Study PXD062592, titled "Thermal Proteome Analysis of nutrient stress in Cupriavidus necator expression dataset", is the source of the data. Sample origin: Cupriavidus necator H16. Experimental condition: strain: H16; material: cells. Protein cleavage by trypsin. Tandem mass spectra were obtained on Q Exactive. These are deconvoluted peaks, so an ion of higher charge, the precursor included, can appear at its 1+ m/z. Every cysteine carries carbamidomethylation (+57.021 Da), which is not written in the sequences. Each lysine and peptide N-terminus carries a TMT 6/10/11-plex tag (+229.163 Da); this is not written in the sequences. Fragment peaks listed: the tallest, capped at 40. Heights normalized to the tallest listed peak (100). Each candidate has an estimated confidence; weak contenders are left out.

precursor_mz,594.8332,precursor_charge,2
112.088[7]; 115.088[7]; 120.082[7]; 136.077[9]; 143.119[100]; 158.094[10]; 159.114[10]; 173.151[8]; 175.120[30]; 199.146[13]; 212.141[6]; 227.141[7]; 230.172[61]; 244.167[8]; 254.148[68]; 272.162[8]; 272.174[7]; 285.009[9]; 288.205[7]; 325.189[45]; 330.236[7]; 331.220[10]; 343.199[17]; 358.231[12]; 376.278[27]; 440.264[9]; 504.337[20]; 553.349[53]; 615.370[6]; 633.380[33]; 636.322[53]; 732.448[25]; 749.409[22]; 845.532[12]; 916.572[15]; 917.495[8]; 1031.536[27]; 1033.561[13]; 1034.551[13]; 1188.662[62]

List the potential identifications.
1. QYN(deam)LPAPR	99%

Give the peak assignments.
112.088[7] [immonium R-NH3]; 115.088[7] [unassigned]; 120.082[7] [unassigned]; 136.077[9] [immonium Y]; 143.119[100] [unassigned]; 158.094[10] [y1-NH3]; 159.114[10] [unassigned]; 173.151[8] [unassigned]; 175.120[30] [y1]; 199.146[13] [unassigned]; 212.141[6] [unassigned]; 227.141[7] [unassigned]; 230.172[61] [tag ion]; 244.167[8] [unassigned]; 254.148[68] [unassigned]; 272.162[8] [unassigned]; 272.174[7] [y2]; 285.009[9] [unassigned]; 288.205[7] [unassigned]; 325.189[45] [unassigned]; 330.236[7] [a1]; 331.220[10] [unassigned]; 343.199[17] [unassigned]; 358.231[12] [b1]; 376.278[27] [unassigned]; 440.264[9] [y4]; 504.337[20] [unassigned]; 553.349[53] [y5]; 615.370[6] [unassigned]; 633.380[33] [unassigned]; 636.322[53] [b3]; 732.448[25] [unassigned]; 749.409[22] [b4]; 845.532[12] [unassigned]; 916.572[15] [unassigned]; 917.495[8] [b6]; 1031.536[27] [unassigned]; 1033.561[13] [unassigned]; 1034.551[13] [unassigned]; 1188.662[62] [parent]